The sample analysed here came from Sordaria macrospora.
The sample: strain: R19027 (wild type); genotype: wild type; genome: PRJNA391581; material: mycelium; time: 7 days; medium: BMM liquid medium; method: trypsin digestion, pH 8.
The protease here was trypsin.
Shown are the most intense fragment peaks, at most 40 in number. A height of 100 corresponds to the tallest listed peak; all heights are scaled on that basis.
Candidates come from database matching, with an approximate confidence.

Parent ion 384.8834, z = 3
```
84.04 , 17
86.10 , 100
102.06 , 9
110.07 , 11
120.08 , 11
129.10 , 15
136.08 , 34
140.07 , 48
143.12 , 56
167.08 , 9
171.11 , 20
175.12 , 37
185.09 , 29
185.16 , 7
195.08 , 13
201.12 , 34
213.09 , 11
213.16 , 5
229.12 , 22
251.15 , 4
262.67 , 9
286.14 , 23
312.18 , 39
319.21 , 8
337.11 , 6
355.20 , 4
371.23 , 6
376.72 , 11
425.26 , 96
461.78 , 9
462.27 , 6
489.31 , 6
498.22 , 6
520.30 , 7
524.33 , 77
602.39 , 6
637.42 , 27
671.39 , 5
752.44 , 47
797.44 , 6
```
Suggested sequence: ETGLDLVLHR (confidence 99%)
Chemical formula: C50H85N15O16
Monoisotopic mass: 1151.6299 Da
Backbone bonds with an ion: 7 of 9
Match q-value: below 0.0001
Source protein: Cyclase (SMACR_03917, A0A8S9A343)
Residues: 279-288
Organism: Sordaria macrospora
Order taken from the database: E1-T2, G3-L4
Fragment annotation:
immonium E-18	84.04
immonium L/I	86.10
a1	102.06
immonium H	110.07
internal GL-28	143.12
internal GL	171.11
y1	175.12
internal LV-28	185.16
internal LD-28	201.12
b2-18	213.09
internal LV	213.16
internal LD	229.12
internal LH	251.15
y4(2+)	262.67
internal GLD	286.14
y2	312.18
y5(2+)	319.21
y6(2+)	376.72
y3	425.26
y8(2+)	461.78
b5-18	498.22
y4	524.33
y5	637.42
y6	752.44